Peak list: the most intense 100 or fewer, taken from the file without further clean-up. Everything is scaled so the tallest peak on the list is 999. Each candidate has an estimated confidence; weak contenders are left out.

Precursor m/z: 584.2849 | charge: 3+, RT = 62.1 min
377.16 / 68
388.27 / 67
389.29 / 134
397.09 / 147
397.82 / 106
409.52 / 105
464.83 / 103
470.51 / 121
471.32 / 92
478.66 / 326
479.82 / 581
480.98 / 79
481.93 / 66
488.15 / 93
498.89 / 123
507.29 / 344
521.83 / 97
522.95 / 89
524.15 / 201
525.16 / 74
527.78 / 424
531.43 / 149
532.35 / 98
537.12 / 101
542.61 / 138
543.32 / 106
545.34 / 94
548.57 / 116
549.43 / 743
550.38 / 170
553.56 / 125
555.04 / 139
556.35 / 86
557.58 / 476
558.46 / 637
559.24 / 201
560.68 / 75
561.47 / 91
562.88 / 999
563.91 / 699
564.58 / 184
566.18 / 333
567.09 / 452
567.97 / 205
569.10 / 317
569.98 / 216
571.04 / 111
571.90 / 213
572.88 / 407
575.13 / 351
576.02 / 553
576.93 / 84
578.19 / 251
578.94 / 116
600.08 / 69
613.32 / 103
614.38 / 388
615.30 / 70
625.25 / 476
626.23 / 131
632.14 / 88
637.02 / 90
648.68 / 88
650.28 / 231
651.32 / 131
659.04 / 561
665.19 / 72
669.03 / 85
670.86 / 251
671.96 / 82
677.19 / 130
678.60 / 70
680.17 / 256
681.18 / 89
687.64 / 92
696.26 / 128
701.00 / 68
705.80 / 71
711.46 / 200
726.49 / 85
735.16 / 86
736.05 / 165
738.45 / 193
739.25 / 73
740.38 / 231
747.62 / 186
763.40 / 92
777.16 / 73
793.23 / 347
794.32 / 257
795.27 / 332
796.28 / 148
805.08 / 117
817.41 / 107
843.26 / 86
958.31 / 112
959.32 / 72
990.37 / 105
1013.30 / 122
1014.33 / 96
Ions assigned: y3 +TEK (377.16) | y4 +F (524.15) | y5 +T (625.25) | y7 +GL (795.27) | y8 +Y (958.31) | y8²⁺ (479.82) | y9²⁺ +E(+57.02) (572.88) | b5 (793.23) | b6²⁺ +Y (478.66) | b7 +G (1013.30) | b7²⁺ (507.29) | b9²⁺ +LT (614.38) | b3-H2O (488.15) | b11²⁺ or y6 (738.45) | y4 13C (525.16) | y5 13C (626.23) | y7 13C (796.28) | y8 13C (959.32) | b7 13C (1014.33)
Best hit: YRWTE(+57.02)YGLTFTEK (prob. 0.40); or (+57.02)-YRWTEYGLTFTEK (prob. 0.10)
Neutral mass: 1749.833 Da

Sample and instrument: Protease for the digest: trypsin. The fragments were produced by CID. Expect fragment mass errors of up to 0.5 m/z.